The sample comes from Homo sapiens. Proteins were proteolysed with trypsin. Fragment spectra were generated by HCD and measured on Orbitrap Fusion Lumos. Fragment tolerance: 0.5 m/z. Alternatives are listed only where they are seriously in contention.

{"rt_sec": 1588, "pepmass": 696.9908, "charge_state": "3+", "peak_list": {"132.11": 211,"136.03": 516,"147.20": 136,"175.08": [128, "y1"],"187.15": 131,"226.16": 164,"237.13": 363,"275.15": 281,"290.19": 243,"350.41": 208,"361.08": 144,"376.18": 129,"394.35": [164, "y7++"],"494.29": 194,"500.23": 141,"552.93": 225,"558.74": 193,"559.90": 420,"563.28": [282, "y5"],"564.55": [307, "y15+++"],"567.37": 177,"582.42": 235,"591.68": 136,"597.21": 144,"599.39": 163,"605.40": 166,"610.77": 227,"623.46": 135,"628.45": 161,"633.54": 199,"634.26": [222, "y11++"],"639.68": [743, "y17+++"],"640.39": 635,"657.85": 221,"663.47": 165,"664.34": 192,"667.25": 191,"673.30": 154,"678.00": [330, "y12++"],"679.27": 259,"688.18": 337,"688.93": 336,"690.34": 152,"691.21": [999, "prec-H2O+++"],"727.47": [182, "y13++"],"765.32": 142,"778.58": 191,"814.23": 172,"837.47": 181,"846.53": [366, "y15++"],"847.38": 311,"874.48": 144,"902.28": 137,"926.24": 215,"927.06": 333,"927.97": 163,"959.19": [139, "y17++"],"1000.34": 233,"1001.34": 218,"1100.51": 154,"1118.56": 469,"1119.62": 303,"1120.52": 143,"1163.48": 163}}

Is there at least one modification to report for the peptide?
No reportable modification.

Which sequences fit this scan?
ATPQHTVSFTCESHGFSPR
Assignment confidence: confident, 99%

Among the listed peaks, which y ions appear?
y1, y5, y7, y11, y12, y13, y15 and y17.

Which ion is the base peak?
The peak at m/z 691.21 is the ion prec-H2O+++, which here means the whole peptide after loss of water.

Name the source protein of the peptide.
Tyrosine-protein phosphatase non-receptor type substrate 1 (SIRPA, P78324), residues 160 to 178; the same sequence is also encoded elsewhere (other genes: 1).